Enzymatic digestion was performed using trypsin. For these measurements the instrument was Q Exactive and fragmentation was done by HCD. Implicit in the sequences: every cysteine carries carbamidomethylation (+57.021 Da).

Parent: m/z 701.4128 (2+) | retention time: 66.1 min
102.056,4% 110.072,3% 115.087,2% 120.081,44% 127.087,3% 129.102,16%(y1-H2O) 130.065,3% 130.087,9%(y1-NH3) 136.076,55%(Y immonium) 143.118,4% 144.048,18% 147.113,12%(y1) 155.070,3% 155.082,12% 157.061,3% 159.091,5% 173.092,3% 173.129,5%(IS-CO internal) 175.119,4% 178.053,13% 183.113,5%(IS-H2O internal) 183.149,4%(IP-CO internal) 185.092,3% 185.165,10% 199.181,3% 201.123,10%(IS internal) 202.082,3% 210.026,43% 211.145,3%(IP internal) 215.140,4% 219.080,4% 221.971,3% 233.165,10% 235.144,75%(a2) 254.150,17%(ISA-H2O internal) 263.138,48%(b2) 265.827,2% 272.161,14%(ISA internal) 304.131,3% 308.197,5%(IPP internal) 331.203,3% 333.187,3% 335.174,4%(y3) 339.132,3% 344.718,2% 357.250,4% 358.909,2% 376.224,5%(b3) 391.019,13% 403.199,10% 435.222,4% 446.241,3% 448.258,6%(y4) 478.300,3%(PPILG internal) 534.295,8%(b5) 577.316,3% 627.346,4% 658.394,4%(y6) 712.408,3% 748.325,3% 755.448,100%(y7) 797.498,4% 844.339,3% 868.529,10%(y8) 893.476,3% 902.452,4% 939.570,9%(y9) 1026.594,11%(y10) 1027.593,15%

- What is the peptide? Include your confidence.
  YVISAIPPILGMK, very strong

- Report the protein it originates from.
  Amine oxidase (MAOB, A0ABI7VS46), residues 261 to 273.